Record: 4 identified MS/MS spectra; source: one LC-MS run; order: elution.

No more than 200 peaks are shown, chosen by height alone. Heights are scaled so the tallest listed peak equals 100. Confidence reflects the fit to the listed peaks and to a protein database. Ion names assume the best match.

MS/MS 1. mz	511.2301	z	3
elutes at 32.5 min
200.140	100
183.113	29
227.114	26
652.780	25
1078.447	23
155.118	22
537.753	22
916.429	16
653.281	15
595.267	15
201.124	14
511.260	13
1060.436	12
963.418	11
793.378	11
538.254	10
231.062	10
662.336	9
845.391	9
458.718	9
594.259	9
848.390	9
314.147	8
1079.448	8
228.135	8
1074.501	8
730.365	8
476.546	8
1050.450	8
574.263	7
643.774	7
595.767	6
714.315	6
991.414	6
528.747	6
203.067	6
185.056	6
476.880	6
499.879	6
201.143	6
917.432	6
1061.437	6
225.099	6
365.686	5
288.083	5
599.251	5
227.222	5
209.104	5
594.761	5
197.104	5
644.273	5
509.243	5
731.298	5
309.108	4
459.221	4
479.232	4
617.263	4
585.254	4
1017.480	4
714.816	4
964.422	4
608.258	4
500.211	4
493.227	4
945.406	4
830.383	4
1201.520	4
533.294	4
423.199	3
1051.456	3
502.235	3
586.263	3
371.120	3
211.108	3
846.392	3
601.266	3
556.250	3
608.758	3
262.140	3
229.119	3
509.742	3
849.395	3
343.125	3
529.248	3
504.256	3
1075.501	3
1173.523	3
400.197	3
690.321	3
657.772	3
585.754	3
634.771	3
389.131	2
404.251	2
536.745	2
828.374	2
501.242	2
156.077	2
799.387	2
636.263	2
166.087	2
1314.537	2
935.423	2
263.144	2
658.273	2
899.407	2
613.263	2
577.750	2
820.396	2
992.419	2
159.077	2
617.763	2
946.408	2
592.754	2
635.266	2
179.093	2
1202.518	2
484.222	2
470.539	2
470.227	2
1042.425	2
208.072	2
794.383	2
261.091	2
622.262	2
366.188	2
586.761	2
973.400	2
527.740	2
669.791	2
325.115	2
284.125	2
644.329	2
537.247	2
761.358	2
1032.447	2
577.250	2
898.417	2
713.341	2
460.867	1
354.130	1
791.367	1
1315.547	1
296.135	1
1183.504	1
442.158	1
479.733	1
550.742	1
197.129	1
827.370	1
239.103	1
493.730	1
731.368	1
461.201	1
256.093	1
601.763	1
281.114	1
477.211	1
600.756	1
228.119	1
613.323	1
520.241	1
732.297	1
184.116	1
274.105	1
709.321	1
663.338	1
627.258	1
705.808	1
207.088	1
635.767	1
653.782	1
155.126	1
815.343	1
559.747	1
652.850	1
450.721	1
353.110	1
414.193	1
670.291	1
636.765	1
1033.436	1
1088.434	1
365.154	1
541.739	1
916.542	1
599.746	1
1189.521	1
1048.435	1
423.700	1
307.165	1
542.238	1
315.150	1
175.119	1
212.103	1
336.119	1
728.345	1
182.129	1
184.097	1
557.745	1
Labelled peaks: 227.114 -> y2 +HA | 314.147 -> y3 +S | 574.263 -> y5 +PY | 730.365 -> y6 +R | 365.686 -> y6++ | 845.391 -> y7 +D | 423.199 -> y7++ | 916.429 -> y8 +A | 458.718 -> y8++ | 1017.480 -> y9 +T | 509.243 -> y9++ | 1074.501 -> y10 +G | 537.753 -> y10++ | 1189.521 -> y11 +D | 595.267 -> y11++ | 652.780 -> y12++ +D | 709.321 -> y13++ +I | 228.135 -> b2 +NI | 209.104 -> y2-H2O | 296.135 -> y3-H2O | 556.250 -> y5-H2O | 713.341 -> y6-NH3 | 414.193 -> y7-H2O++ | 898.417 -> y8-H2O | 899.407 -> y8-NH3 | 528.747 -> y10-H2O++ | 643.774 -> y12-H2O++ | 211.108 -> b2-NH3 | 1201.520 -> b11-NH3 | 601.266 -> b11-NH3++ | 200.140 -> a2 | 159.077 -> internal GT | 197.104 -> internal SH-CO | 201.124 -> internal ID-CO | 203.067 -> internal DD-CO | 207.088 -> internal SH-H2O | 225.099 -> internal SH | 229.119 -> internal ID | 231.062 -> internal DD | 256.093 -> internal DGT-H2O | 274.105 -> internal DGT | 288.083 -> internal DDG | 389.131 -> internal DDGT | 504.256 -> internal RPYS | 201.143 -> a2 13C | 228.119 -> y2 13C | 315.150 -> y3 13C | 366.188 -> y6++ 13C | 423.700 -> y7++ 13C | 459.221 -> y8++ 13C | 509.742 -> y9++ 13C | 529.248 -> y10-H2O++ 13C | 538.254 -> y10++ 13C | 595.767 -> y11++ 13C | 601.763 -> b11-NH3++ 13C | 644.273 -> y12-H2O++ 13C | 653.281 -> y12++ 13C | 653.782 -> y12++ 13C2 | 731.368 -> y6 13C | 846.392 -> y7 13C | 917.432 -> y8 13C | 1075.501 -> y10 13C | 1202.518 -> b11-NH3 13C
ID: NIDDGTADRPYSHA
Estimated probability: 99%
Termini: one end was not made by the enzyme
Order taken from the database: P10-Y11, H13-A14

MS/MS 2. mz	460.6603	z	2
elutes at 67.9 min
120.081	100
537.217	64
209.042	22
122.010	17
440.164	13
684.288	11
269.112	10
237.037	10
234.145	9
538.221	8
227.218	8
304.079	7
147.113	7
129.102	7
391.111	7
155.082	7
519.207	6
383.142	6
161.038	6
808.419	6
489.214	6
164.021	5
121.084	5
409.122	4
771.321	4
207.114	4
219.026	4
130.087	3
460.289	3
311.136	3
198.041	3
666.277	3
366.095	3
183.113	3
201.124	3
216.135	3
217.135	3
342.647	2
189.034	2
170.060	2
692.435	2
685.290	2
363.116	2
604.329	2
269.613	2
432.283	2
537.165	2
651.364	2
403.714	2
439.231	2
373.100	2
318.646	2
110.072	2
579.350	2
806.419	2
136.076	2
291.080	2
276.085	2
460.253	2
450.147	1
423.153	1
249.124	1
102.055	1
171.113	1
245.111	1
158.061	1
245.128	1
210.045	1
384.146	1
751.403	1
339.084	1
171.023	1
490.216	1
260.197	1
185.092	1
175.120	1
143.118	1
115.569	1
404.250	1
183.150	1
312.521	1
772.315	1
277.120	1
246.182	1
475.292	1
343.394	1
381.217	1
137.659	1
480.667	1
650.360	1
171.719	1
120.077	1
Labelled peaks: 147.113 -> y1 +K | 234.145 -> y2 +S | 383.142 -> y3 +C[+45.9877] | 440.164 -> y4 +G | 537.217 -> y5 +P | 269.112 -> y5++ | 684.288 -> y6 +F | 342.647 -> y6++ | 771.321 -> y7 +S | 237.037 -> b2 +C[+45.9877]S | 129.102 -> y1-H2O | 130.087 -> y1-NH3 | 216.135 -> y2-H2O | 519.207 -> y5-H2O | 666.277 -> y6-H2O | 219.026 -> b2-H2O | 366.095 -> b3-H2O | 122.010 -> a1 | 209.042 -> a2 | 155.082 -> internal PG | 217.135 -> internal FP-CO | 245.128 -> internal FP | 304.079 -> internal PGC[+45.9877] | 391.111 -> internal PGC[+45.9877]S | 120.081 -> imm. F | 121.084 -> imm. F 13C | 210.045 -> a2 13C | 269.613 -> y5++ 13C | 384.146 -> y3 13C | 538.221 -> y5 13C | 685.290 -> y6 13C
ID: C[+45.9877]SFPGC[+45.9877]SK
Estimated probability: 90%

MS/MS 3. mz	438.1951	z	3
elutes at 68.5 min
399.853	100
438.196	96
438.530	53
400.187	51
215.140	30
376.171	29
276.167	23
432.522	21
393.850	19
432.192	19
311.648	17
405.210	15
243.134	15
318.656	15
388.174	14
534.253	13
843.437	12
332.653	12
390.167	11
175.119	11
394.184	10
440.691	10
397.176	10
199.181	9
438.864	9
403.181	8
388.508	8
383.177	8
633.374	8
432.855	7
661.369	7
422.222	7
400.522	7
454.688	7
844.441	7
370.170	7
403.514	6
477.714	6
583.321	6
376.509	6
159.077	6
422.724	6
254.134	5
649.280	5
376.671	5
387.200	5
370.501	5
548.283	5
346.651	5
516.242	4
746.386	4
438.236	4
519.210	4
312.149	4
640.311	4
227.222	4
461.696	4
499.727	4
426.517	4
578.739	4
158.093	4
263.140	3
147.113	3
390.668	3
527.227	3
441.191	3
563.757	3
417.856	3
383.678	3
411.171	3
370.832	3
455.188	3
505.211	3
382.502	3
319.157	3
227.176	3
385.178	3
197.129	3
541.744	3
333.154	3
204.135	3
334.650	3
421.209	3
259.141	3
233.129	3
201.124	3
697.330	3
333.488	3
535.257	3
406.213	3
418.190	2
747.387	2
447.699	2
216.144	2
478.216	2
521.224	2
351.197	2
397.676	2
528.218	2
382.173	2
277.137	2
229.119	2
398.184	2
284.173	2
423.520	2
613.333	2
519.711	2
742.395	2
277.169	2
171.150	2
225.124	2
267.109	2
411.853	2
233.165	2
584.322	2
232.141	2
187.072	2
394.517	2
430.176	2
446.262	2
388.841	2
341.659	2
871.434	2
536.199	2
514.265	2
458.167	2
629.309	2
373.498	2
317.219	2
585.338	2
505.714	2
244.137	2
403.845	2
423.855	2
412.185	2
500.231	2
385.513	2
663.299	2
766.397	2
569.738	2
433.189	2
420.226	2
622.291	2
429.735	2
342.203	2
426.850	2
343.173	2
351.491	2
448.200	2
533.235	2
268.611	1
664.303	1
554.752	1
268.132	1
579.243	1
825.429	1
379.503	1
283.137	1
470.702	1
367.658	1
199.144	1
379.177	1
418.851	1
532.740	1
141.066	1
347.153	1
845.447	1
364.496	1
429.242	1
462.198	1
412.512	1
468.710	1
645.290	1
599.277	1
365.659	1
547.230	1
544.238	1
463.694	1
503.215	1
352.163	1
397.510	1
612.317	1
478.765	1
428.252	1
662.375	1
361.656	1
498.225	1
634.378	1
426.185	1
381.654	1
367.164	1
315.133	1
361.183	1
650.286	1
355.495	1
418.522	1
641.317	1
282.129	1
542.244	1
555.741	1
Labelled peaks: 175.119 -> y1 +R | 276.167 -> y2 +T | 405.210 -> y3 +E | 534.253 -> y4 +E | 499.727 -> y8++ | 333.488 -> y8+++ | 563.757 -> y9++ +Q | 376.171 -> y9+++ | 599.277 -> y10++ +A | 399.853 -> y10+++ | 187.072 -> b2 +DA | 315.133 -> b3 +Q | 158.093 -> y1-NH3 | 259.141 -> y2-NH3 | 387.200 -> y3-H2O | 516.242 -> y4-H2O | 554.752 -> y9-H2O++ | 159.077 -> a2 | 432.192 -> prec-H2O+++ | 432.522 -> prec-NH3+++ | 438.196 -> prec+++ | 277.169 -> y2 13C | 376.509 -> y9+++ 13C | 400.187 -> y10+++ 13C | 400.522 -> y10+++ 13C2 | 406.213 -> y3 13C | 432.855 -> prec-NH3+++ 13C | 433.189 -> prec-NH3+++ 13C2 | 438.530 -> prec+++ 13C | 438.864 -> prec+++ 13C2 | 500.231 -> y8++ 13C | 535.257 -> y4 13C
ID: DAQALLEEETR with a calcium ion in place of two protons (+37.947 Da) (unlocalised)
Estimated probability: 90%

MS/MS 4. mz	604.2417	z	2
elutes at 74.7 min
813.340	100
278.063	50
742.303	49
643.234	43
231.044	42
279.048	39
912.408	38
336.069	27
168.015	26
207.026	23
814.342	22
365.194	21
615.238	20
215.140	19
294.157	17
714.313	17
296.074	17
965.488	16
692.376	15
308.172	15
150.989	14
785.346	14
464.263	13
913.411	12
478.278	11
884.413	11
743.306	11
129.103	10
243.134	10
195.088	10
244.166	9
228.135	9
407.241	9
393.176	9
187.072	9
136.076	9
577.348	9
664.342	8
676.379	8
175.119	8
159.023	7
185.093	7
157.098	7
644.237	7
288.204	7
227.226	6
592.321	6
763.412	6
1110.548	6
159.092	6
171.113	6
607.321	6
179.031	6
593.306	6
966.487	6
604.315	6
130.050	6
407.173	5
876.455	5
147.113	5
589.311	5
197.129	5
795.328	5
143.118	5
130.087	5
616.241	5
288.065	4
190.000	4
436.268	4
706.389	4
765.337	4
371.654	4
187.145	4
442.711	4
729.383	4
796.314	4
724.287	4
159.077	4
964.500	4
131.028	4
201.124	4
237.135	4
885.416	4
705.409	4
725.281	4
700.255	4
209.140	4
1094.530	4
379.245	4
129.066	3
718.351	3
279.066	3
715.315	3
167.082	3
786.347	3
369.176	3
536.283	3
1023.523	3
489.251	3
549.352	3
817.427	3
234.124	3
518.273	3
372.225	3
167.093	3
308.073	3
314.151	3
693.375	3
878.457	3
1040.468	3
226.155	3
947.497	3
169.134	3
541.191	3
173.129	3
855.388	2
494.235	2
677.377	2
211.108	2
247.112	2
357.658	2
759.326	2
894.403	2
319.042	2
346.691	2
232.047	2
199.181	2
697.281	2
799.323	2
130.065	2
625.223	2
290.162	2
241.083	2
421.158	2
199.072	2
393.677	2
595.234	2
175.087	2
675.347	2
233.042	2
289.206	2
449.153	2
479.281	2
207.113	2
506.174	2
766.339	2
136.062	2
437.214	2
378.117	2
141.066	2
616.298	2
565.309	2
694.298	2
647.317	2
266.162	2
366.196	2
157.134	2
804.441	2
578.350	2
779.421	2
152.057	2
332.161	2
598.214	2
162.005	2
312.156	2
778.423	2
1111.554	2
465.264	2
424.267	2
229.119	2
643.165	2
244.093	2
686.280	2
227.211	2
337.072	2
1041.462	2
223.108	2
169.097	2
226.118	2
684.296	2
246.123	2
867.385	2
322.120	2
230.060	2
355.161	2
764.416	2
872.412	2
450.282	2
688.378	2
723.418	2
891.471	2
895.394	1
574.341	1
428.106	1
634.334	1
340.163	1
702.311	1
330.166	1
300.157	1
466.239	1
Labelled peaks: 168.015 -> y1 +C[+45.9877] | 296.074 -> y2 +Q | 702.311 -> y6 | 759.326 -> y7 +G | 872.412 -> y8 +I | 207.026 -> b2 +C[+45.9877]G | 336.069 -> b3 +E | 449.153 -> b4 +I | 506.174 -> b5 +G | 643.234 -> b6 +H | 322.120 -> b6++ | 742.303 -> b7 +V | 371.654 -> b7++ | 813.340 -> b8 +A | 407.173 -> b8++ | 912.408 -> b9 +V | 1040.468 -> b10 +Q | 278.063 -> y2-H2O | 279.048 -> y2-NH3 | 378.117 -> y3-NH3 | 855.388 -> y8-NH3 | 625.223 -> b6-H2O | 724.287 -> b7-H2O | 795.328 -> b8-H2O | 894.403 -> b9-H2O | 179.031 -> a2 | 308.073 -> a3 | 421.158 -> a4 | 615.238 -> a6 | 714.313 -> a7 | 785.346 -> a8 | 884.413 -> a9 | 595.234 -> prec-H2O++ | 294.157 -> internal GHV | 300.157 -> internal GEI | 308.172 -> internal IGH | 365.194 -> internal GHVA | 407.241 -> internal IGHV | 437.214 -> internal EIGH | 279.066 -> y2-H2O 13C | 337.072 -> b3 13C | 366.196 -> internal GHVA 13C | 616.241 -> a6 13C | 644.237 -> b6 13C | 715.315 -> a7 13C | 743.306 -> b7 13C | 786.347 -> a8 13C | 814.342 -> b8 13C | 885.416 -> a9 13C | 913.411 -> b9 13C
ID: C[+45.9877]GEIGHVAVQC[+45.9877]
Estimated probability: 85%
Next best: anything else (prob. 15%)

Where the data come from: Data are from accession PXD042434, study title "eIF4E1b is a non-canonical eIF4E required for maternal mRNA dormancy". The sample analysed here came from Danio rerio. The protein sample was treated with trypsin for digestion. Frag. method: HCD.